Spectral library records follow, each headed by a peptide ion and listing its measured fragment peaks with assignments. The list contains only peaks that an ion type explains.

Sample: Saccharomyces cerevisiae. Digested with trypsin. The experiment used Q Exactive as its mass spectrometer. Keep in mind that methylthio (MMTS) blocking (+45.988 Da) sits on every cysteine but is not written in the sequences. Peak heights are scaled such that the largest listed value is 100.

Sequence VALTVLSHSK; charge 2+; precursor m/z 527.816
74.06 / 6.3 <imm(T)>
84.08 / 45.4 <imm(K-NH3)>
86.10 / 100.0 <imm(L/I)>
110.07 / 29.7 <imm(H)>
129.10 / 48.3 <y1-H2O+>
130.09 / 14.0 <y1-NH3+>
143.12 / 17.0 <a2+>
147.11 / 17.3 <y1+>
171.11 / 37.4 <b2+>
187.14 / 5.9 <LT-CO internal>
215.14 / 10.9 <LT internal>
234.14 / 10.1 <y2+>
277.15 / 6.5 <y5-H2O++>
367.23 / 6.7 <b4-H2O+>
371.20 / 9.2 <y3+>
385.24 / 5.6 <b4+>
458.23 / 11.9 <y4+>
571.32 / 18.7 <y5+>
670.39 / 20.0 <y6+>
771.43 / 28.7 <y7+>
884.52 / 12.7 <y8+>
Probability correct: 99%